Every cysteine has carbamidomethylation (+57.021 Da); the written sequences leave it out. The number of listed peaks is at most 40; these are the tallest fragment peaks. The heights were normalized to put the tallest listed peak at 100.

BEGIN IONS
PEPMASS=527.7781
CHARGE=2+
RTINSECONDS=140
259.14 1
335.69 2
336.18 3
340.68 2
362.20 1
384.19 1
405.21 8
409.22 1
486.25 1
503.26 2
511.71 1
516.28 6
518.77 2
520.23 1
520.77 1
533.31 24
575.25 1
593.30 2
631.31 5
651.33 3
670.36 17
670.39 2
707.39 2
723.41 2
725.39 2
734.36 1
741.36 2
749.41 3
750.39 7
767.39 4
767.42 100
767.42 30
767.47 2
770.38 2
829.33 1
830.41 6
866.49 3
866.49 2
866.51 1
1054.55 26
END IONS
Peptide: GMVPHKTER
Chance of being right: 99%
Other contenders: none close
Theoretical neutral mass: 1053.5389 Da; Explained intensity: 70%; Backbone bonds with an ion: 5 of 8; Observed mass: 1053.542 Da; Residues whose order the peaks leave open: G1-M2, T7-R9
Fragment matches: y3+ +TER (405.21); y4+ +K (533.31); y5+ +H (670.36); y5++ (335.69); y6+ +P (767.42); y7+ +V (866.49); y4-NH3+ (516.28); y6-H2O+ (749.41); y6-NH3+ (750.39); b7-NH3+ (734.36); prec-H2O++ (518.77); prec+ (1054.55)

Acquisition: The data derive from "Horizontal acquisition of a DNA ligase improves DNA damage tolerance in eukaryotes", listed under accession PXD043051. Species: Adineta vaga. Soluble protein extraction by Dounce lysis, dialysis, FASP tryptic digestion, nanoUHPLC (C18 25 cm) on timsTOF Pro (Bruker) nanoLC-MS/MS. Protease: trypsin. Instrument: timsTOF Pro.